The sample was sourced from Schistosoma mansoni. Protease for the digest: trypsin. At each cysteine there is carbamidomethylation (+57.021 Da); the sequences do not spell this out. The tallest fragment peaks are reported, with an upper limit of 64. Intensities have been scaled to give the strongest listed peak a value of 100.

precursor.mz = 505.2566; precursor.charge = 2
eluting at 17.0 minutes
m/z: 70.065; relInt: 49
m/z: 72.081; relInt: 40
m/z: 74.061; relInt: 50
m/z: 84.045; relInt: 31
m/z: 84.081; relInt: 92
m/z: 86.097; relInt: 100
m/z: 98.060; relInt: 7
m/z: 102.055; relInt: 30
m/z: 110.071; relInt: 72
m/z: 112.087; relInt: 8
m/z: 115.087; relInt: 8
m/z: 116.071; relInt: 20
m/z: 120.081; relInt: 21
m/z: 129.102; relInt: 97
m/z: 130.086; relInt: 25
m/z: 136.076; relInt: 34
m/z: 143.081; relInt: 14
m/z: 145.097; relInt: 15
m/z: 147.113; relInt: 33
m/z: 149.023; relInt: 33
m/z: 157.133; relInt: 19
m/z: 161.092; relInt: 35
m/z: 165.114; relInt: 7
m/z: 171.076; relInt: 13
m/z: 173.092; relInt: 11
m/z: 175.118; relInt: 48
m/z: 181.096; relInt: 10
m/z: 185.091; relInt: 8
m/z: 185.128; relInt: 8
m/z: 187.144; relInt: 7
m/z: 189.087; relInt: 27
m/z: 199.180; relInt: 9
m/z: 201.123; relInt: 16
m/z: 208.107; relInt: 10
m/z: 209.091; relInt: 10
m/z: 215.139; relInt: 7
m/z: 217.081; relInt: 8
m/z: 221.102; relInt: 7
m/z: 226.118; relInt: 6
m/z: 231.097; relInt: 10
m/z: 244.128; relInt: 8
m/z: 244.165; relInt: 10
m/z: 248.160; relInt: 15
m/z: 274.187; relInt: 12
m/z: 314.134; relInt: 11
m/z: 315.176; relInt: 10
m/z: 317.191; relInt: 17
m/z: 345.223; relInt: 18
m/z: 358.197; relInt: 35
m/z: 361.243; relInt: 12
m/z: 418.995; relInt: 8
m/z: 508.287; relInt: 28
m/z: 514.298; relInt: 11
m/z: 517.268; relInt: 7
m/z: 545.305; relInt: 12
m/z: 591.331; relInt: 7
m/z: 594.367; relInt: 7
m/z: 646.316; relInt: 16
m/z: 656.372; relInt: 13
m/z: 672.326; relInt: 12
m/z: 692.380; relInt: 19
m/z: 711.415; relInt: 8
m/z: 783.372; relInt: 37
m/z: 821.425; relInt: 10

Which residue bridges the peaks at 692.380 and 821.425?
Subtraction gives 129.045, which matches the residue mass of glutamate (E) (129.043).

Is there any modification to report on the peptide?
No, none.

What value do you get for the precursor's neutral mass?
Neutral mass: 1008.499 Da; formula: (m/z − 1.00728) × 2.

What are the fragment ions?
ion	m/z
a1	74.06
imm E-18	84.05
imm K-17	84.08
imm L/I	86.10
imm E	102.06
y1-18	129.10
y1-17	130.09
y1	147.11
a2	161.09
b2-18	171.08
b2	189.09
y2	248.16
y3	361.24
y5	591.33
y6	692.38
y7	821.43

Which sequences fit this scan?
TSETTELTK
How sure: 0.99

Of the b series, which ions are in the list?
b2.

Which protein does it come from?
PKS_ER domain-containing protein (A0A5K4F542), residues 1664 to 1672.